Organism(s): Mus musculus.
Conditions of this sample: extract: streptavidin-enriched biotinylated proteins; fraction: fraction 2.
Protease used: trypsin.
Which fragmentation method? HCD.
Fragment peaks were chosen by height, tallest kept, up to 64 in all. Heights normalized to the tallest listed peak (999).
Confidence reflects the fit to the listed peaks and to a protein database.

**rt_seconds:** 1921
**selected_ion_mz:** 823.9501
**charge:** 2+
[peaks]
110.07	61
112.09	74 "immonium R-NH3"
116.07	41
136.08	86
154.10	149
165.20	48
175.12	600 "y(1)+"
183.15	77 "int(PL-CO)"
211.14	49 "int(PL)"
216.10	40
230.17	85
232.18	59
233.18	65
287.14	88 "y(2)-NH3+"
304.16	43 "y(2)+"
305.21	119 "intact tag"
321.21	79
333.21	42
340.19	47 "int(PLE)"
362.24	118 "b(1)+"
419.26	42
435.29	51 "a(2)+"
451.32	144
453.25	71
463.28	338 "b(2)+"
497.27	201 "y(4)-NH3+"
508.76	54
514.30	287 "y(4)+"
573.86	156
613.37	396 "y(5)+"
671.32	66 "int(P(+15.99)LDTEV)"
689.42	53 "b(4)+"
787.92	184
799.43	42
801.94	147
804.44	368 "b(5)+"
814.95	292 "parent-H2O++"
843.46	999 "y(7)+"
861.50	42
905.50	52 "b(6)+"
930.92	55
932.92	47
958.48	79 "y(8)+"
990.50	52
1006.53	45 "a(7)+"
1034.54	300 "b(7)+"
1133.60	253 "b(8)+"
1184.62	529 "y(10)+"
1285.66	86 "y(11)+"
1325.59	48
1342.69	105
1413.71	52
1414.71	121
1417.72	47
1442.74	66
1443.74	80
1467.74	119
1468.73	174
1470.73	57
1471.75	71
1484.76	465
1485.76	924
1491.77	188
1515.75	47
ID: (+304.21)-GTP(+15.99)LDTEVPLER
Confidence: 75%
Alternatives: something unlisted (prob. 25%)
Measured neutral mass: 1645.886 Da